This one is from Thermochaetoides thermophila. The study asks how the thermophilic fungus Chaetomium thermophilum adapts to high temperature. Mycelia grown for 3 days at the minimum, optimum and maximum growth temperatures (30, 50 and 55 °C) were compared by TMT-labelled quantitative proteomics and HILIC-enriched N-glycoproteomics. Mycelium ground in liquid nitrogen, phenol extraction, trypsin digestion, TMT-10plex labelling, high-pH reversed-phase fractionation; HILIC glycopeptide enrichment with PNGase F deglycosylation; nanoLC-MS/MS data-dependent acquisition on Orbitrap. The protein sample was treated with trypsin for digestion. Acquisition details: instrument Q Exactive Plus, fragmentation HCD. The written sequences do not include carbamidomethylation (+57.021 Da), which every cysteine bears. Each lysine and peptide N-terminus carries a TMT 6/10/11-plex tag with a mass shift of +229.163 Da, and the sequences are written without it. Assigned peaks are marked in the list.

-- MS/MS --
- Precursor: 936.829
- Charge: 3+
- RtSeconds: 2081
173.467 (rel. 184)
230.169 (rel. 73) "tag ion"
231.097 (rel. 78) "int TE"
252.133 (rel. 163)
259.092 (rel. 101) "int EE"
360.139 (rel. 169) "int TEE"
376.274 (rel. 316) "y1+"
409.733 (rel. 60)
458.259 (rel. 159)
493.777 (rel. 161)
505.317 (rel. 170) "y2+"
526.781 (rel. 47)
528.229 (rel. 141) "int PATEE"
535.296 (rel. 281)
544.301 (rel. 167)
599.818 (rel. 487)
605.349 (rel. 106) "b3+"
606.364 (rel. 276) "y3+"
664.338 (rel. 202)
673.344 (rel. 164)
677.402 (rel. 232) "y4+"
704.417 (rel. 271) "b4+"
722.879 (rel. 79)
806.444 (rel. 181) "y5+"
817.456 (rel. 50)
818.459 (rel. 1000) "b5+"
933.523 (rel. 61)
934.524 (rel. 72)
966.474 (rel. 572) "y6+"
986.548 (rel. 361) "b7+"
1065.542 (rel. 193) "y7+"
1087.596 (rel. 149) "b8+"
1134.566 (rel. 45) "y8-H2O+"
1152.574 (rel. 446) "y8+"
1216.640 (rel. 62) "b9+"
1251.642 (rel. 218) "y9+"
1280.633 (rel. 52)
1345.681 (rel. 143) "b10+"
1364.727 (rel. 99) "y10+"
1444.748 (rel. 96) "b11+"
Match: FEVVNPATEEVIVSVCEATEK (confidence 0.99)
Elemental formula: C118[13C]8H204N26[15N]2O41S; Theoretical neutral mass: 2807.4669 Da; Bond coverage: 17 of 20; Taxon: Chaetomium thermophilum; Precursor neutral mass: 2807.465 Da; Order taken from the database: F1-V3, P6-A7